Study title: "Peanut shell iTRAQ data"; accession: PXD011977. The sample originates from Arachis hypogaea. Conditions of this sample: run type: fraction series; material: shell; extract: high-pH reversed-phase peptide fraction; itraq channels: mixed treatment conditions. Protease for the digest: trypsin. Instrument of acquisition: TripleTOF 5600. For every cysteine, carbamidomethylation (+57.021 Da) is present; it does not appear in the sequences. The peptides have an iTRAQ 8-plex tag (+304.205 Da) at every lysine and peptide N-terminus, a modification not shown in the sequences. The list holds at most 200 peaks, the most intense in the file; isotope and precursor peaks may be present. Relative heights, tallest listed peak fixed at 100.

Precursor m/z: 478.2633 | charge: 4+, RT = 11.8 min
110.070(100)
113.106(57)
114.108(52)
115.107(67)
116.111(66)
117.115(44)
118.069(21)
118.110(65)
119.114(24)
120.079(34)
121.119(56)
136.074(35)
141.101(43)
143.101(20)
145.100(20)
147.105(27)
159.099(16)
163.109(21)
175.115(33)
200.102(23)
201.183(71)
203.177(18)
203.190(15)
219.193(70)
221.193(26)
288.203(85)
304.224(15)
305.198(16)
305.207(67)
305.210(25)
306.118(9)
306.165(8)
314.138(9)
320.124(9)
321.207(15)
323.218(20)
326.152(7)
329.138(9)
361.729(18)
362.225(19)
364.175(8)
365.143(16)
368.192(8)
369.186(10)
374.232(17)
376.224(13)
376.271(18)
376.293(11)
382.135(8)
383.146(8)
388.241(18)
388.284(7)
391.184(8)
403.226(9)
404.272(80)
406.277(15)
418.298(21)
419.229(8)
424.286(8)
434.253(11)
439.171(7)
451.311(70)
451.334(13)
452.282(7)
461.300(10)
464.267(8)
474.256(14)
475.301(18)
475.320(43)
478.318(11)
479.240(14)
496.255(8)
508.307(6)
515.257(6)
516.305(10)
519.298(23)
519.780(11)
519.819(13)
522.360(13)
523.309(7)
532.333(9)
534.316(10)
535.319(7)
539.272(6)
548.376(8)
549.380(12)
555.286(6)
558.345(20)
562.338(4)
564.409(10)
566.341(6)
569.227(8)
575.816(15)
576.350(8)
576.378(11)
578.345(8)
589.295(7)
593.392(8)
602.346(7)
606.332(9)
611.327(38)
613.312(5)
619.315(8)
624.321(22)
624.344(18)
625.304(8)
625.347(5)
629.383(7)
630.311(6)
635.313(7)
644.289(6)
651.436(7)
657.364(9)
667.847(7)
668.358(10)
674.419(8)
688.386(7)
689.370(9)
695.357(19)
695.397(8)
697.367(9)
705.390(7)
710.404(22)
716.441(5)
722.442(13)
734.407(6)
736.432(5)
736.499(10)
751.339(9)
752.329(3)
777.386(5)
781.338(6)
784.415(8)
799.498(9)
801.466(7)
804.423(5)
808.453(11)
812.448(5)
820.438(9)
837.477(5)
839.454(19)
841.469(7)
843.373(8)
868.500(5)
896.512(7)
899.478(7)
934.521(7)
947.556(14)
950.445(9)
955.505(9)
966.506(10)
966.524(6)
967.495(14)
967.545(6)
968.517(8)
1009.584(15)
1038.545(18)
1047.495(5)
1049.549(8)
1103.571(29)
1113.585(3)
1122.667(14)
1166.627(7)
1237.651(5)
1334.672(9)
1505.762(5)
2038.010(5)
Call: VATPAQAQEVHADLR
Confidence: 99%
Mods: only the fixed ones; Mass error: -4.4 ppm; Measured neutral mass: 1909.024 Da; Residues whose order the peaks leave open: V1-A2, A5-Q6, Q8-E9, H11-A12, L14-R15
Fragment matches: 288.203 = y2 | 403.226 = y3 | 611.327 = y5 | 306.165 = y5++ | 710.404 = y6 | 967.495 = y8 | 1038.545 = y9 | 519.780 = y9++ | 1237.651 = y11 | 619.315 = y11++ | 1334.672 = y12 | 667.847 = y12++ | 475.320 = b2 | 558.345 = b3-H2O | 376.293 = a1 | 548.376 = a3 | 368.192 = int PAQA | 110.070 = imm H | 305.210 = tag ion | 113.106 = reporter | 114.108 = reporter | 115.107 = reporter | 116.111 = reporter | 117.115 = reporter | 118.110 = reporter | 119.114 = reporter | 121.119 = reporter